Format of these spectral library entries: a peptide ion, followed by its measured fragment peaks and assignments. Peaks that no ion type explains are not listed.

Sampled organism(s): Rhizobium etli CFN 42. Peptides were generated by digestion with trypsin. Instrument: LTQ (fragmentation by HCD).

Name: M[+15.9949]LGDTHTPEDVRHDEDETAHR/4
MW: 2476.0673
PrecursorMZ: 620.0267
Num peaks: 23
110.0720 6 H immonium
175.1199 20 y1
233.1331 50 a2
239.1151 8 TH internal
261.1281 8 b2
386.6701 6 b7(2+)
455.5504 9 y11(3+)
484.2637 9 y4
569.2578 23 y14(3+)
597.7584 13 b11-H2O(2+)
602.9412 8 y15(3+)
604.0275 22 p-CH4SO(4+)
604.2766 17 p-CH4SO(4+) M+1
613.3074 10 y5
676.3053 7 b12-NH3(2+)
682.3090 7 y17(3+)
682.8215 53 y11(2+)
739.6598 42 y19(3+)
777.3544 9 y20(3+)
844.8741 7 y14-NH3(2+)
853.3851 100 y14(2+)
857.3793 7 y7
903.9077 19 y15(2+)
Confidence: almost certain, 99%

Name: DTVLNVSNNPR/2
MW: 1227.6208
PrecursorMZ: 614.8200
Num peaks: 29
175.1198 3 y1
185.1657 6 VL-CO internal
189.0878 8 a2
199.0723 15 b2-H2O
213.1609 4 VL internal
217.0830 20 b2
228.1354 9 LN internal
255.1463 4 y2-NH3
272.1729 17 y2
288.1567 3 a3
298.1411 69 b3-H2O
316.1518 25 b3
326.1495 2 NNP internal
327.2043 8 VLN internal
369.1910 3 y3-NH3
386.2164 7 y3
429.2365 7 b4
500.2598 10 y4
526.2533 4 b5-NH3
543.2805 4 b5
570.2629 3 y5-NH3
587.2921 67 y5
642.3521 5 b6
686.3608 40 y6
783.3765 10 y7-NH3
800.4040 100 y7
896.4626 9 y8-NH3
913.4887 69 y8
1012.5579 10 y9
Confidence: almost certain, 99%